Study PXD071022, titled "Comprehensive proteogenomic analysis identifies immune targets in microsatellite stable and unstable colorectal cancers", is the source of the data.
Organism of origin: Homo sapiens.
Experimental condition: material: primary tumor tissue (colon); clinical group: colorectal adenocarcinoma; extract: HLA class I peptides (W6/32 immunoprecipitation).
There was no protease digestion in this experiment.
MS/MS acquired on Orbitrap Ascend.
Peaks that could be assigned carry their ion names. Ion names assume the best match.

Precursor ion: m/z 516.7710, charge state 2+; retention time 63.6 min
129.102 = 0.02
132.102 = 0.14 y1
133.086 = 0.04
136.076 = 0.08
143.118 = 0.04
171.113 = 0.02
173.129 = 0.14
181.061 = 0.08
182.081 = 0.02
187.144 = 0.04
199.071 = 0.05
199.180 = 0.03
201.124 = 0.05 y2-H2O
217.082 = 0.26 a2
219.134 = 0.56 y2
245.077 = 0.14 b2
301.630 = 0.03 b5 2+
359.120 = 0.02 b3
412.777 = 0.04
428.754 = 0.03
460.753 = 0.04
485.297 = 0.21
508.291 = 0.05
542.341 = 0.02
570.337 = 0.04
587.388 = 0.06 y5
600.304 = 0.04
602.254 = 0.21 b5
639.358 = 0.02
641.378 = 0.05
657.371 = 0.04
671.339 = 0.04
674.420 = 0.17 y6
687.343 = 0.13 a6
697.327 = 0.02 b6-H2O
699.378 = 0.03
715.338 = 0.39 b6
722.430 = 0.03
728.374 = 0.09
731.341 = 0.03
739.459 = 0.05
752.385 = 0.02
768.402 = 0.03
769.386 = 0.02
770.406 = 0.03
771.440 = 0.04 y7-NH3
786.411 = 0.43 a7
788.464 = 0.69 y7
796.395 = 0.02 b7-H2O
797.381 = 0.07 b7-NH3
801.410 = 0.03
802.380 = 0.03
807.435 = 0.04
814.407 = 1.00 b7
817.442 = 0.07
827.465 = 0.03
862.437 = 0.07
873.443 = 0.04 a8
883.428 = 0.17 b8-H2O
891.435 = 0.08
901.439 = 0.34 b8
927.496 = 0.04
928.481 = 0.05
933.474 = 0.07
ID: DENSRLVSL
Estimated probability: 99%
Modified residues: none
Molecular formula: C42H73N13O17
Calculated mass: 1031.5247 Da
Cleavages seen: 7 of 8
Protein: Polymeric immunoglobulin receptor (PIGR, P01833)
Position in protein: 521-529
Species: Homo sapiens
Observed mass: 1031.527 Da